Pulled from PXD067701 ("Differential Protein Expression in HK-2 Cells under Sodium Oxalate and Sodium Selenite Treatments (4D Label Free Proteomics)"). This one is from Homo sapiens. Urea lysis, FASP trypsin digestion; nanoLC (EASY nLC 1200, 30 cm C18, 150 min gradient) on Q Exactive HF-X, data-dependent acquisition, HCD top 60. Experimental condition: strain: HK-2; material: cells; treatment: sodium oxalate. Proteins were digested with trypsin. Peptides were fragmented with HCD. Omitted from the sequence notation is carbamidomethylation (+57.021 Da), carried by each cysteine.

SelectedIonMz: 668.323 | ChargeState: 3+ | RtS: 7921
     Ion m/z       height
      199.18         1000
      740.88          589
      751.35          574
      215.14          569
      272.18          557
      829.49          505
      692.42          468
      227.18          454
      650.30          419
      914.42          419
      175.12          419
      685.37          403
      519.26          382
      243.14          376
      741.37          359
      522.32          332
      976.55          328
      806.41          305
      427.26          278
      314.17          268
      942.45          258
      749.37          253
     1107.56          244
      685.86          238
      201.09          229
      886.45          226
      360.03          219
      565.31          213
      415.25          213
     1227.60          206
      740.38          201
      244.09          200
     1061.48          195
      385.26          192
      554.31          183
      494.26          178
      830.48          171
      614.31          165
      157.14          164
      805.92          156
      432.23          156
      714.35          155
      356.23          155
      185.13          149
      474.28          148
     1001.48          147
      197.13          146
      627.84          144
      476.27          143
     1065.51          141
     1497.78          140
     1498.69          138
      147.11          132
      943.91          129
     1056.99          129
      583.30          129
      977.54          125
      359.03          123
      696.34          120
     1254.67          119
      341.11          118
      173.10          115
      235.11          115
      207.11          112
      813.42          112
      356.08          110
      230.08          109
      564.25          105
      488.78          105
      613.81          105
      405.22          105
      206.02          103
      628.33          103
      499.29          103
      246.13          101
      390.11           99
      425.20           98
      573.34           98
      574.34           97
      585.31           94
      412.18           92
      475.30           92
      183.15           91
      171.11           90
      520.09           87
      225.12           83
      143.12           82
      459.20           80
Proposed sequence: EPLTAAMVEFYTMSQER
ID confidence: firm, 98%
Alternative assignments: nothing close
Mods: none | Monoisotopic mass: 2001.9176 Da | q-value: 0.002 | Source protein: Cytoplasmic dynein 1 heavy chain 1 (DYNC1H1, Q14204) | Location: 2767-2783 | Precursor neutral mass: 2001.947 Da | Specificity: one end was not made by the enzyme | Residues the ladder does not order: E1-A6, Q15-E16
What each peak is: y1 +R 175.12, y3 +QE 432.23, y4 +S 519.26, y5 +M 650.30, y6 +T 751.35, y7 +Y 914.42, y8 +F 1061.48, b6 583.30, b7 +M 714.35, b8 +V 813.42, b9 +E 942.45, b5-H2O 494.26, b6-H2O 565.31, b7-H2O 696.34